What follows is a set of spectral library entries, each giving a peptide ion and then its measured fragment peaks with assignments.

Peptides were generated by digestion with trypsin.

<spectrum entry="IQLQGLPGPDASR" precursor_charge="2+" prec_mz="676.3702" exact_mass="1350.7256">
<mass>103.127 120.080 131.116 136.074 143.105 147.106 156.128 159.092 171.090 174.158 175.120 177.102 183.128 189.087 197.130 201.122 201.135 205.097 214.154 219.135 225.121 242.150 244.128 256.166 257.195 262.151 284.160 299.169 333.189 341.184 350.177 353.182 355.229 367.219 375.168 384.252 395.218 410.205 412.255 427.231 460.257 472.242 488.251 512.326 540.321 545.269 602.293 605.329 639.316 660.290 682.318 699.342 716.399 775.322 812.430 869.449 945.428 954.475 980.483 997.507 1051.528 1110.591 1133.542 1220.638</mass>
<I>3 8 13 5 3 5 3 6 8 12 5 2 3 14 2 6 4 2 4 6 8 37 3 3 34 2 12 10 9 3 2 2 6 4 3 4 2 6 5 2 11 7 7 2 4 8 5 5 3 3 5 100 2 5 7 38 4 2 9 24 3 42 3 3</I>
<ann>"" "" "" "" "" "" "" "" "" "" "y1" "" "" "" "" "" "" "" "a2" "" "b2-NH3" "b2" "" "" "" "y2" "" "internal LQG" "y3" "" "y7++" "" "b3" "" "" "" "" "" "internal LQGL" "internal QLQG" "" "" "" "" "b5" "y5" "y6" "" "" "" "y7-NH3" "y7" "" "" "y8" "y9" "" "" "y10-NH3" "y10" "" "y11" "" "y12-H2O"</ann>
</spectrum>
Probability: 99%

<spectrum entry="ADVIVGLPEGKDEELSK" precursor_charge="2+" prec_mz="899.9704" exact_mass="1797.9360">
<mass>103.123 110.071 120.081 129.102 136.076 147.111 156.145 171.125 174.160 185.153 187.094 199.113 213.149 234.146 242.178 244.134 258.140 270.175 286.140 327.212 359.196 371.229 399.222 456.246 498.295 527.307 555.308 605.319 619.345 656.293 672.328 688.372 690.384 720.338 785.343 796.394 827.381 855.429 860.459 864.435 870.443 905.459 955.452 985.452 1011.501 1029.595 1034.506 1068.536 1095.540 1113.543 1131.553 1167.600 1186.589 1244.650 1283.646 1301.659 1301.666 1400.729 1681.835 1700.854 1717.871 1780.888 2454.178 2500.245</mass>
<I>10 3 4 100 5 8 12 5 66 5 4 3 4 4 8 4 5 4 34 4 3 6 19 7 4 5 12 5 4 3 2 9 4 5 8 2 5 3 11 3 3 8 5 7 3 19 3 4 2 8 97 2 2 7 3 39 5 26 3 5 5 6 5 4</I>
<ann>"" "" "" "y1-H2O" "" "y1" "" "" "" "" "" "" "" "y2" "" "" "a3" "" "b3" "" "" "a4" "b4" "" "b5" "" "b6" "y5" "" "internal PEGKDE" "" "" "" "y6" "" "" "" "" "" "" "" "y8" "" "" "" "" "y9" "" "" "y10-H2O" "y10" "" "" "y11" "y12-H2O" "y12" "" "y13" "" "" "" "" "" ""</ann>
</spectrum>
Probability: 90%

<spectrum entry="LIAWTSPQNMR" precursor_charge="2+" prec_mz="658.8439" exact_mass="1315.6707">
<mass>103.123 110.071 116.070 120.080 129.102 136.075 147.109 156.126 159.090 169.105 171.103 174.159 175.117 185.139 187.108 197.126 199.177 201.107 203.089 203.098 213.140 215.136 227.172 229.148 230.113 242.134 244.135 253.119 258.124 284.184 285.182 288.116 302.115 306.159 317.121 327.214 329.200 353.218 367.214 395.209 430.229 432.226 454.171 472.252 542.273 548.274 569.309 587.318 597.343 619.326 628.276 640.343 644.357 732.346 748.369 833.394 885.424 886.433 1019.470 1072.513 1090.509 1227.633 1245.636 1297.669</mass>
<I>10 23 5 28 100 11 17 14 32 6 11 46 12 12 16 4 67 5 6 4 11 6 38 19 8 9 8 4 9 7 8 7 6 5 15 4 4 3 7 11 5 6 5 14 6 4 8 40 12 5 7 15 39 41 9 72 7 12 36 6 83 6 39 17</I>
<ann>"" "" "" "" "" "" "" "" "W immonium" "" "" "" "y1" "" "" "" "a2" "" "" "" "" "" "b2" "" "" "" "" "" "" "" "" "" "" "y2" "" "" "" "" "" "" "" "" "" "internal IAWT" "" "" "" "" "" "" "" "" "" "y6" "" "y7" "" "" "y8" "" "y9" "" "" ""</ann>
</spectrum>
Probability: 99%

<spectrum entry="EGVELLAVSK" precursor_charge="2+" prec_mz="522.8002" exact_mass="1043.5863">
<mass>102.055 120.081 129.102 130.078 136.075 143.105 145.096 147.111 155.112 157.106 159.085 169.073 171.111 173.108 175.119 183.121 185.121 187.079 197.128 200.138 216.135 219.135 229.118 234.145 240.134 244.145 258.144 268.130 281.166 286.139 298.210 333.215 338.209 342.184 356.221 363.181 369.207 388.276 397.176 404.249 409.225 427.257 433.185 464.250 510.256 517.336 623.338 630.417 731.430 741.451 744.464 759.461 799.421 828.409 832.476 845.410 858.535 874.439 875.472 901.469 915.557 930.485 972.539 979.547</mass>
<I>40 37 100 18 13 10 25 32 11 15 10 24 8 18 6 10 12 41 5 37 10 15 21 57 40 12 4 25 13 9 8 26 8 5 6 48 7 5 34 54 14 10 6 6 12 54 6 62 10 26 8 71 9 4 13 6 8 4 7 6 9 5 5 6</I>
<ann>"a1" "" "y1-H2O" "" "" "" "" "y1" "" "" "" "" "internal AV" "" "" "" "" "" "" "" "y2-H2O" "" "internal VE" "y2" "" "" "a3" "b3-H2O" "" "b3" "" "y3" "internal ELL-H2O" "" "internal ELL" "" "" "" "b4-H2O" "y4" "" "internal ELLA" "" "" "b5-H2O" "y5" "b6-H2O" "y6" "" "y7-H2O" "" "y7" "" "" "" "" "y8" "" "" "" "y9" "" "" ""</ann>
</spectrum>
Probability: 99%